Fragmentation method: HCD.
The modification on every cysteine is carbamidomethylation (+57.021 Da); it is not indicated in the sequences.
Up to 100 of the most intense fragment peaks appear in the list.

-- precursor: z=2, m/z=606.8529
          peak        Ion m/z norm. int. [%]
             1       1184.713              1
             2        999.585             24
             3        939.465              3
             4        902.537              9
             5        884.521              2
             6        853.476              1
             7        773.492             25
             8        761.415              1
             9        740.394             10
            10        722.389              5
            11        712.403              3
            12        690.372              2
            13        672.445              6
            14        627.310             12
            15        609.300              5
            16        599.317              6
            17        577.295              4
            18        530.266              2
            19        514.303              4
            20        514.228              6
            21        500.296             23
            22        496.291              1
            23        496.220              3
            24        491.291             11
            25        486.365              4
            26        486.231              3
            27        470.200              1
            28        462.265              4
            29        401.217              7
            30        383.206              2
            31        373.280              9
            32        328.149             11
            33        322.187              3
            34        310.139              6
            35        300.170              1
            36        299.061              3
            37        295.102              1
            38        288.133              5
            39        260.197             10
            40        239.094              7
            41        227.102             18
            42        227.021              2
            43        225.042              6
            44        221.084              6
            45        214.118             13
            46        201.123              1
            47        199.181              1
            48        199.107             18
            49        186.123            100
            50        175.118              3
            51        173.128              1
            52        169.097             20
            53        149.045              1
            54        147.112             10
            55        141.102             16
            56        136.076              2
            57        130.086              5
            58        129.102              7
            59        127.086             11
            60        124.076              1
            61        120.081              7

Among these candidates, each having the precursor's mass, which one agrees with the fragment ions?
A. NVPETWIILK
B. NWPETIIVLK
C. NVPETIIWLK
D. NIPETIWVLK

A
Count of matched b and y ions: 10 for A, 2 for B, 8 for C and 2 for D.

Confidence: high
Marked peaks: 147.11 = y1 | 260.20 = y2 | 373.28 = y3 | 486.37 = y4 | 672.45 = y5 | 773.49 = y6 | 902.54 = y7 | 999.59 = y8 | 500.30 = y8²⁺ | 214.12 = b2 | 129.10 = y1-H2O | 130.09 = y1-NH3 | 884.52 = y7-H2O | 491.29 = y8-H2O²⁺ | 186.12 = a2 | 199.11 = int. PE-CO | 227.10 = int. PE | 288.13 = int. TW | 300.17 = int. WI | 310.14 = int. PET-H2O | 328.15 = int. PET | 383.21 = int. TWI-H2O | 401.22 = int. TWI | 514.23 = int. PETW | 514.30 = int. TWII | 627.31 = int. PETWI | 740.39 = int. PETWII